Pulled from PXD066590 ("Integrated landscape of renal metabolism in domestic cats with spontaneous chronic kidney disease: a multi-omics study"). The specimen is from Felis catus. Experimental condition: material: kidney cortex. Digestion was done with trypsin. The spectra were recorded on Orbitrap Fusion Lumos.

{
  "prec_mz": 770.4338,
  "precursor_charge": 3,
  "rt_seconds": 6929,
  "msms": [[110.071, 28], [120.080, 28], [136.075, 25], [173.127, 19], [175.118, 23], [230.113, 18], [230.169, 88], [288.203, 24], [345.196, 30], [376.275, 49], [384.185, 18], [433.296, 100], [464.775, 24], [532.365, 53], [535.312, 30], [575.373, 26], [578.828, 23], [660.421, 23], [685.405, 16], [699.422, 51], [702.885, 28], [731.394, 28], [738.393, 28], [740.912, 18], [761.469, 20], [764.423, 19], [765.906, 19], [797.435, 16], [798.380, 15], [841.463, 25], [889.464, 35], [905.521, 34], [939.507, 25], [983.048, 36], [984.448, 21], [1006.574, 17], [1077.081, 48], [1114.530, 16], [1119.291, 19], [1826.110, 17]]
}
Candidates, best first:
- (tmt)-DERVNLLSFTGSTQVGK(tmt) 99%
Modifications: a TMT 6/10/11-plex tag on the N-terminus and a TMT 6/10/11-plex tag on K17
Calculated monoisotopic mass: 2308.2793 Da
Mass error: +0.1 ppm
Matched intensity: 59%
Protein match: aldehyde dehydrogenase (NAD(+)) (ALDH7A1, A0ABI7ZYH5)
Protein positions: 339-355
Taxon: Felis catus
Observed mass: 2308.280 Da
Annotation:
ion	m/z
y1	376.275
y2	433.296
y3	532.365
y4	660.421
y5	761.469
y7	905.521
y8	1006.574
y16²⁺	983.048
b1	345.196
b7²⁺	535.312
b8²⁺	578.828
b10²⁺	702.885
b11²⁺	731.394
b14²⁺	889.464
b6-NH3	939.507
b12-H2O²⁺	765.906
parent-H2O³⁺	764.423
int. TQ	230.113
imm(F)	120.080
cleaved tag	230.169